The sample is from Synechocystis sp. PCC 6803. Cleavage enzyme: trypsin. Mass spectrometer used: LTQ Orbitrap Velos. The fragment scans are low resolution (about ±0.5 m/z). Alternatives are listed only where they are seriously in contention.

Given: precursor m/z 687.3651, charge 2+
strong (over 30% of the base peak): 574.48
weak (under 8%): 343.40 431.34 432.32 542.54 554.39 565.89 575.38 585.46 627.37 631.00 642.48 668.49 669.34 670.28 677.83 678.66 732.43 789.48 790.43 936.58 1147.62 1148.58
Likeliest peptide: LLPNFGP(ox)GAMNVK
ID confidence: tentative
Alternative assignments: LLPNFGPGAM(ox)NVK - tentative
Organism: Synechocystis sp.
Precursor neutral mass: 1372.716 Da
Annotated peaks, assuming the first: y7 = 732.43, y8 = 789.48, y11(2+) = 574.48, b5 = 585.46, b6 = 642.48, precursor-H2O(2+) = 678.66, y8+i = 790.43